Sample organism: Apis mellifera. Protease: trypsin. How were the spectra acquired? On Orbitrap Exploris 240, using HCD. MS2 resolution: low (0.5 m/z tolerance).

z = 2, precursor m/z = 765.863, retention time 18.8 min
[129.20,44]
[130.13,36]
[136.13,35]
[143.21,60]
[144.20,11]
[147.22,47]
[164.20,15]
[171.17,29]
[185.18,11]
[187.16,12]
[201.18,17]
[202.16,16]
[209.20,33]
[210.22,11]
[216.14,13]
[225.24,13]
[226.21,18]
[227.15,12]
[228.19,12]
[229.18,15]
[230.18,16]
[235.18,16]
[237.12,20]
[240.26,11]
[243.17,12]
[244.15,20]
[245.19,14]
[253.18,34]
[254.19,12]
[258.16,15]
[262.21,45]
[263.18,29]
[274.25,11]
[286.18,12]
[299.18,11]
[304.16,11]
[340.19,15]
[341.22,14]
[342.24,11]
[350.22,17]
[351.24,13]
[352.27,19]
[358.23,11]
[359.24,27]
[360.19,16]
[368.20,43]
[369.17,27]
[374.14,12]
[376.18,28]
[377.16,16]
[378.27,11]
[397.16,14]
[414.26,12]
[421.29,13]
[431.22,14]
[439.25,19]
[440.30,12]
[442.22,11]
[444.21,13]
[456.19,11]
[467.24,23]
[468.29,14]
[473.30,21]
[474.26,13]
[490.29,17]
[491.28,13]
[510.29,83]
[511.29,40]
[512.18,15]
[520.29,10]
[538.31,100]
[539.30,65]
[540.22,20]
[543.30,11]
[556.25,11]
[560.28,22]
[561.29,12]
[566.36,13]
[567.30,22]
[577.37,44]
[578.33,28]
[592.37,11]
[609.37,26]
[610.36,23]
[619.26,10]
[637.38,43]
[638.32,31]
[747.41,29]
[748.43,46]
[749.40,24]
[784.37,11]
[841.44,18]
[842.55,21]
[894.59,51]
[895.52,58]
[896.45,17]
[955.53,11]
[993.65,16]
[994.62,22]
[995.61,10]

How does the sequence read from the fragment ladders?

The neutral mass of the precursor (m/z 765.863, 2+) is 1529.711 Da.

Starting from water plus a proton (19.018), the y series reads from the C-terminus:
y1 147.22: +128.20 = K/Q
y2 262.21: +114.99 = D
y3 376.18: +113.97 = N
y4 490.29: +114.11 = N
y5 577.37: +87.08 = S
y7 747.41: +170.04 = a mass that would fit A + V, or G + L/I
y8 894.59: +147.18 = F
y9 993.65: +99.06 = V
Whole peptide (MH+) minus the last y ion: 537.07 = unidentified residues

b fragments, read from the N-terminus, starting with one proton (1.007):
b2 171.17: +170.16 = a mass that would fit A + V, or G + L/I
b3 286.18: +115.01 = D
b5 538.31: +252.13 = a mass that would fit D + H
b6 637.38: +99.07 = V
b7 784.37: +146.99 = F
b8 841.44: +57.07 = G

The complement of y 577.37 lies 112.92 from b 841.44: L/I

Putting the steps together: [170.16 Da]D[252.13 Da]VFGLSNND(K/Q). This is not a full sequence. Read L as L or I.

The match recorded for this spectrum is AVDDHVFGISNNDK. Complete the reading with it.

AV accounts for the 170.16 gap (calc. 170.106).
DH accounts for the 252.13 gap (calc. 252.086).
Calculated mass 1529.711 Da; observed 1529.711 Da.

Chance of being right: 99%
Ions assigned: 129.20 = y1-H2O; 143.21 = a2; 147.22 = y1; 171.17 = b2; 258.16 = a3; 262.21 = y2; 286.18 = b3; 358.23 = y3-H2O; 359.24 = y3-NH3; 376.18 = y3; 473.30 = y4-NH3; 490.29 = y4; 510.29 = a5; 520.29 = b5-H2O; 538.31 = b5; 560.28 = y5-NH3; 577.37 = y5; 609.37 = a6; 619.26 = b6-H2O; 637.38 = b6; 747.41 = y7; 784.37 = b7; 841.44 = b8; 894.59 = y8; 993.65 = y9